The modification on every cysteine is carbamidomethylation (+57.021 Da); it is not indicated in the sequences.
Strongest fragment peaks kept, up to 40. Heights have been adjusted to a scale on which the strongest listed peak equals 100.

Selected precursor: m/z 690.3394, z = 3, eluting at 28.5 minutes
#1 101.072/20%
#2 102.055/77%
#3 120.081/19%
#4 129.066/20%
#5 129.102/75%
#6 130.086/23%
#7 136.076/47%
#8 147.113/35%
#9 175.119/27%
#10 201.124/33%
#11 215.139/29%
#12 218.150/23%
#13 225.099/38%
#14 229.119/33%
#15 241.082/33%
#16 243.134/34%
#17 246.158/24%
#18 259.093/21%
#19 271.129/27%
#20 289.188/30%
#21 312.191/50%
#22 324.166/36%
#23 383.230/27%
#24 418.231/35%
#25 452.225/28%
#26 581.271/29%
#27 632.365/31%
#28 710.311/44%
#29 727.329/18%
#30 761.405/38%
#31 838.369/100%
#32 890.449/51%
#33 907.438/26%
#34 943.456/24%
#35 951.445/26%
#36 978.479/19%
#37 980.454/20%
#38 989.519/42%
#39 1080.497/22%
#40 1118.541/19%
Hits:
1) SHVQEEQIEVEETIEAAK (0.99)
Modified residues: none | Chemical formula: C87H141N23O35 | Calculated mass: 2067.9960 Da | Mass error: +0.2 ppm | Matched intensity: 71% | Taxon: Homo sapiens | Neutral mass: 2067.996 Da | Residues the ladder does not order: S1-H2, I8-E9, T13-I14
Fragment matches:
#1 101.072/20% <imm Q>
#2 102.055/77% <imm E>
#3 120.081/19% <?>
#4 129.066/20% <?>
#5 129.102/75% <y1-18>
#6 130.086/23% <y1-17>
#7 136.076/47% <?>
#8 147.113/35% <y1>
#9 175.119/27% <?>
#10 201.124/33% <y2-17>
#11 215.139/29% <internal TI>
#12 218.150/23% <y2>
#13 225.099/38% <b2>
#14 229.119/33% <internal EV>
#15 241.082/33% <internal EE-18>
#16 243.134/34% <internal IE>
#17 246.158/24% <?>
#18 259.093/21% <internal EE>
#19 271.129/27% <?>
#20 289.188/30% <y3>
#21 312.191/50% <?>
#22 324.166/36% <b3>
#23 383.230/27% <?>
#24 418.231/35% <y4>
#25 452.225/28% <b4>
#26 581.271/29% <b5>
#27 632.365/31% <y6>
#28 710.311/44% <b6>
#29 727.329/18% <?>
#30 761.405/38% <y7>
#31 838.369/100% <b7>
#32 890.449/51% <y8>
#33 907.438/26% <?>
#34 943.456/24% <?>
#35 951.445/26% <?>
#36 978.479/19% <?>
#37 980.454/20% <?>
#38 989.519/42% <y9>
#39 1080.497/22% <b9>
#40 1118.541/19% <?>

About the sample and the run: This sample is of Homo sapiens origin. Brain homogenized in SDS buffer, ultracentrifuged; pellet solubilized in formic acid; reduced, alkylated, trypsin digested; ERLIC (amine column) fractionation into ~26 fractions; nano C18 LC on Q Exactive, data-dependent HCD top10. Conditions of this sample: run type: fraction series; material: post-mortem brain tissue; clinical group: dementia; fraction: ERLIC fraction 17. Fragmentation was carried out by HCD.